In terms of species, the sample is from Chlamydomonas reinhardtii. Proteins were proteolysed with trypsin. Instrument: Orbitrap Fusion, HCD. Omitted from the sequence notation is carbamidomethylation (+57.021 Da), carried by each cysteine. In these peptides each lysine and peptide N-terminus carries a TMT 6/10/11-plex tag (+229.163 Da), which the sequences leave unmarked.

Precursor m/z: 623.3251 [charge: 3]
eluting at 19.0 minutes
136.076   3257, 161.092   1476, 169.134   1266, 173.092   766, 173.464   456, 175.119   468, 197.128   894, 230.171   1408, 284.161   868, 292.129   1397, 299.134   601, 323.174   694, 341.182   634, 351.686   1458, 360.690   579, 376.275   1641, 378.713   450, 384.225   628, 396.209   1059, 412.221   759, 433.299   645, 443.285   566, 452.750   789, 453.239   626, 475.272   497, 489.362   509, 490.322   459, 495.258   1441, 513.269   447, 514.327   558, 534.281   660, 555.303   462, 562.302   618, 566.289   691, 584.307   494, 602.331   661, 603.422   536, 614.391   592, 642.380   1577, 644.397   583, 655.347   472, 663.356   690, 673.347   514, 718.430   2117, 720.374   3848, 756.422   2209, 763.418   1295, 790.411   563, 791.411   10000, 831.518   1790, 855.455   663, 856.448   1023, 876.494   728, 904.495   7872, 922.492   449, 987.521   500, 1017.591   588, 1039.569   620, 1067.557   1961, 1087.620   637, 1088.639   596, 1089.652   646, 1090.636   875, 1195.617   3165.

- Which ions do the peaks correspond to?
  161.092 → y2 +AA
673.347 → y8
475.272 → b3 +GTS
562.302 → b4 +S
663.356 → b5 +T
720.374 → b6 +G
791.411 → b7 +A
904.495 → b8 +L
1067.557 → b9 +Y
1195.617 → b10 +Q
655.347 → y8-H2O
763.418 → a7
1039.569 → a9
169.134 → internal PV-CO
173.092 → internal AT
197.128 → internal PV
284.161 → internal PVS
292.129 → internal YQ
341.182 → internal PVSG
412.221 → internal QPVS
513.269 → internal PVSGAT
136.076 → imm. Y
230.171 → cleaved tag

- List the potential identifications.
  GTSSTGALYQPVSGATAA
Certainty: 0.99

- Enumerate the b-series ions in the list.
  b3, b4, b5, b6, b7, b8, b9 and b10.